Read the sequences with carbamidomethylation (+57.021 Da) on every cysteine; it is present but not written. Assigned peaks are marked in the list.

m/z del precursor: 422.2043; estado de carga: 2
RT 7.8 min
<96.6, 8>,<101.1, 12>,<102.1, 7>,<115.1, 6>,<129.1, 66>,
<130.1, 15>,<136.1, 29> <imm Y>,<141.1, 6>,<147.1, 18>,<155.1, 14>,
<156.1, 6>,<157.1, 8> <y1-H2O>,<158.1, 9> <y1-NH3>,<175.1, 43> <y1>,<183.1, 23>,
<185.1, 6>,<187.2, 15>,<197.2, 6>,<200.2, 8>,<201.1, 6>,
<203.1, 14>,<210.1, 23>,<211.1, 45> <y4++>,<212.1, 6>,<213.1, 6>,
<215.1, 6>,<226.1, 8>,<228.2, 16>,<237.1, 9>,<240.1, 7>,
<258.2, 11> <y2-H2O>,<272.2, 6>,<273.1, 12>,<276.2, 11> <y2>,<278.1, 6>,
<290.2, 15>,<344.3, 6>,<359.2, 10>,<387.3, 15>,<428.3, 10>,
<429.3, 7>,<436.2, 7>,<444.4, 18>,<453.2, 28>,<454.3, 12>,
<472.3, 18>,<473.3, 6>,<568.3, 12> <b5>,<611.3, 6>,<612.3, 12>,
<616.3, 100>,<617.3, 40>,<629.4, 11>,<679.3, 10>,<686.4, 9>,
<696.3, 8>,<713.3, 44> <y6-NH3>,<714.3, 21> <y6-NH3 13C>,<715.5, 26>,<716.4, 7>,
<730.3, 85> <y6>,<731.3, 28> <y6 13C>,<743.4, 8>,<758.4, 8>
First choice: IM(ox)YSGTR
Confidence in the match: 70%
Observed mass: 842.394 Da

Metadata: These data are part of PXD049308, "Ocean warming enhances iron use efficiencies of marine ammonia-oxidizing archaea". In terms of species, the sample is from Nitrosopumilus maritimus SCM1. Sample details: strain: SCM1; material: whole cells; medium: trace metal clean medium with 1 mM ammonia. Digestion enzyme: trypsin. The instrument in this experiment was Orbitrap Fusion. Fragment masses are of low resolution, good to about 0.5 m/z.